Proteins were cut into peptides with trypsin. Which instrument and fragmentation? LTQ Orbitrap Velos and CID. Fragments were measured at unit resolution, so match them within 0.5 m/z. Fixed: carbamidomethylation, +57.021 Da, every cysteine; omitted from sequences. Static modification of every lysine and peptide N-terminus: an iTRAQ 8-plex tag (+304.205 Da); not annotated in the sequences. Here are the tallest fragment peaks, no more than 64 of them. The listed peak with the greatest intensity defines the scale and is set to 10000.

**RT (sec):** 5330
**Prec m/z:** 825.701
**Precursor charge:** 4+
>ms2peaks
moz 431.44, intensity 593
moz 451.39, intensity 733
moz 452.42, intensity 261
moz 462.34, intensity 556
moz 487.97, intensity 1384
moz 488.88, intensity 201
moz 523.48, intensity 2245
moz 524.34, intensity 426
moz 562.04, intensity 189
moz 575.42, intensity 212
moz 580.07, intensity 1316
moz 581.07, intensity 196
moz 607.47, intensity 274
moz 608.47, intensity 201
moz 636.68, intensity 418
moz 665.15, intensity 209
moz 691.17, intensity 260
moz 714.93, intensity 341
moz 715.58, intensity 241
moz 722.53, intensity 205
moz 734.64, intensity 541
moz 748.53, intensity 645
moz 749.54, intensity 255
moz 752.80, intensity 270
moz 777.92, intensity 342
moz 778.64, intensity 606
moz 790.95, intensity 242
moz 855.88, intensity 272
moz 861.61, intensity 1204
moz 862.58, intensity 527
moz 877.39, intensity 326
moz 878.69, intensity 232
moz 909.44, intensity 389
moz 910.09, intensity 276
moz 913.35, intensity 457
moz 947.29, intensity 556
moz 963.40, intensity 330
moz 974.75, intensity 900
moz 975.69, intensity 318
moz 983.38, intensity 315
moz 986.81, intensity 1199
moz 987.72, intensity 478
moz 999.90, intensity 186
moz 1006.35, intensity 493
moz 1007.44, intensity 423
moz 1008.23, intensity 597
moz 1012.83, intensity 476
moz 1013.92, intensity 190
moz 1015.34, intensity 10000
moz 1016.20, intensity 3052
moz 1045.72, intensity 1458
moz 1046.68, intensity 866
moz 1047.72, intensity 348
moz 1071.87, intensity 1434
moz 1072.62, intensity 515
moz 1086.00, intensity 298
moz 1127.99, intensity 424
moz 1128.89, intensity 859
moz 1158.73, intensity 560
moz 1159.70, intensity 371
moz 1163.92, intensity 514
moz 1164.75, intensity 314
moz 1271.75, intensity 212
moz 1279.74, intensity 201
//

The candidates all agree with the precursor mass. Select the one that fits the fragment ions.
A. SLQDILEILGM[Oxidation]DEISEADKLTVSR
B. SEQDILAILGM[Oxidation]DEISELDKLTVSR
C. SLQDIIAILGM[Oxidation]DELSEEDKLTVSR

Candidate C: SLQDIIAILGM[Oxidation]DELSEEDKLTVSR.

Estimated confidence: 0.99
Annotation: y4 at 462.34, b6^2 at 487.97, b7^2 at 523.48, y5 at 575.42, b8^2 at 580.07, b4 at 748.53, b4 isotope at 749.54, b5 at 861.61, b5 isotope at 862.58, b6 at 974.75, b6 isotope at 975.69, y14^2 at 986.81, y15^2 at 1015.34, b7 at 1045.72, b7 isotope at 1046.68, y16^2 at 1071.87, b8 at 1158.73, b8 isotope at 1159.70